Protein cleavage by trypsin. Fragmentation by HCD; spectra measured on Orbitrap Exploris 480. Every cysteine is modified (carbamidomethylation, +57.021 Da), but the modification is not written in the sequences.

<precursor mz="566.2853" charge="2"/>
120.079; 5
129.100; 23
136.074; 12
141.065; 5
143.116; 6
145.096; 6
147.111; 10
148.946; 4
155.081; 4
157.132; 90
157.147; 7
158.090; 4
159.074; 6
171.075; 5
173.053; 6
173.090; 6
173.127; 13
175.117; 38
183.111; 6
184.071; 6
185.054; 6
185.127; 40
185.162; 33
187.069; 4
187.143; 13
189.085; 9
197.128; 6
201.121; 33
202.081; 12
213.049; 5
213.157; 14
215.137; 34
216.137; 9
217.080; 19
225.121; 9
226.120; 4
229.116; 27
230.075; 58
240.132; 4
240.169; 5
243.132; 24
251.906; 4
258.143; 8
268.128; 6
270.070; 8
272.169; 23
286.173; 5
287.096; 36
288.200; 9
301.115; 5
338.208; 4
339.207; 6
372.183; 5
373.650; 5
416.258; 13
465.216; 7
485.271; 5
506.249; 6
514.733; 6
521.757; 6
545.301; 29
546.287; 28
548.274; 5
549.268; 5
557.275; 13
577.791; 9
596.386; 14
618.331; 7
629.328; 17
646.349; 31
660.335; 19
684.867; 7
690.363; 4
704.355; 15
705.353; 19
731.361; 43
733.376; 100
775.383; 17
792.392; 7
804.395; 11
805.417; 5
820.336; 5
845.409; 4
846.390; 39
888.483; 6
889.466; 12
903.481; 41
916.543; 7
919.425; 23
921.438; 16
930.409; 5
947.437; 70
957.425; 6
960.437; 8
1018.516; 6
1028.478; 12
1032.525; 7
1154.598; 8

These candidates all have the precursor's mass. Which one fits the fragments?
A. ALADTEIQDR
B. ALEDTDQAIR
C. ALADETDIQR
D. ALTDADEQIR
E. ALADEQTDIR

Choice D (ALTDADEQIR).

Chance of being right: 99%
Fragment assignments:
| m/z | ion |
|---|---|
| 175.117 | y_1 |
| 288.200 | y_2 |
| 416.258 | y_3 |
| 545.301 | y_4 |
| 731.361 | y_6 |
| 846.390 | y_7 |
| 947.437 | y_8 |
| 185.127 | b_2 |
| 286.173 | b_3 |
| 158.090 | y_1-NH3 |
| 930.409 | y_8-NH3 |
| 465.216 | y_8-H2O²⁺ |
| 521.757 | y_9-H2O²⁺ |
| 157.132 | a_2 |
| 557.275 | prec-H2O²⁺ |